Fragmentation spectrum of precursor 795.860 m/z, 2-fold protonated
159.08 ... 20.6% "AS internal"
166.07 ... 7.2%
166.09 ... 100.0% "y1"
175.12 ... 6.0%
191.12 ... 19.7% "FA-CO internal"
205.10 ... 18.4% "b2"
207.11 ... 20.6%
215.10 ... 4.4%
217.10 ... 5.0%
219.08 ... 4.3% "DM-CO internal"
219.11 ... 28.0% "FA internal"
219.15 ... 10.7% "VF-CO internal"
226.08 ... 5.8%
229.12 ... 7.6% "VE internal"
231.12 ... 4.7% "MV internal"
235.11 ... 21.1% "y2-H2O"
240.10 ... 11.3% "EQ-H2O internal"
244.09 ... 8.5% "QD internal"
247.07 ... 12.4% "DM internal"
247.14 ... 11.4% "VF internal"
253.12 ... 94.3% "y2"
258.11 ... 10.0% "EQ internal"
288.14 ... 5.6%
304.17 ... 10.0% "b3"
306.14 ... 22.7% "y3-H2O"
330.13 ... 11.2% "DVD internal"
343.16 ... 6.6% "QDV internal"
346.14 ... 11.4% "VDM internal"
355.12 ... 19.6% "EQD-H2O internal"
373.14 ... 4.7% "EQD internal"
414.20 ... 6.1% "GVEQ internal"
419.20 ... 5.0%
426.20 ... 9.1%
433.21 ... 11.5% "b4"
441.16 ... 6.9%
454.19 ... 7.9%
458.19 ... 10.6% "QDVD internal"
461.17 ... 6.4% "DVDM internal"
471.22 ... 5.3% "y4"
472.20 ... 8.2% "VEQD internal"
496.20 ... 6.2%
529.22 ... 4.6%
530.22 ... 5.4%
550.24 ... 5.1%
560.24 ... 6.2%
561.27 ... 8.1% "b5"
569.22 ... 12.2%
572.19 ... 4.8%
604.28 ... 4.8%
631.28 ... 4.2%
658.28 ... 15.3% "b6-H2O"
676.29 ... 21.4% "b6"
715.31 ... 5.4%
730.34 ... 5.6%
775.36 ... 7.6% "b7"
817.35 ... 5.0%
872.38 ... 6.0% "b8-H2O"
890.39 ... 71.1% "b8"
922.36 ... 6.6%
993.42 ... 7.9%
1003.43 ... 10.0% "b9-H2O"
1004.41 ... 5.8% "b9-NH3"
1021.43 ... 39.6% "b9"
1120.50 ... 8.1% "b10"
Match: FGVEQDVDMVFASF
Certainty: 99%
PTMs: none
Chemical formula: C73H103N15O23S
Explained intensity: 81%
Bonds covered: 11 of 13
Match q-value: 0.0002
Organism: Homo sapiens
Termini: one end was not made by the enzyme
Order not shown by the fragments: F1-G2, F11-A12

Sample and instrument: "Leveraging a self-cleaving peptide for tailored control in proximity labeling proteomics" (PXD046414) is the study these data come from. Material from Homo sapiens was analysed. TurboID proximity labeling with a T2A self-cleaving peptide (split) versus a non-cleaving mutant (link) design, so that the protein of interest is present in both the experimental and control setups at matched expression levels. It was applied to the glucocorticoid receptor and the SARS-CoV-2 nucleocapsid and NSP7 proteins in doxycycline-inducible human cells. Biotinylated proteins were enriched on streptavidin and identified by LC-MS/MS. Digestion was done with trypsin. Tandem mass spectra were obtained on Q Exactive HF. Multiply charged fragments may be listed at their singly charged m/z, since the data were charge-deconvoluted.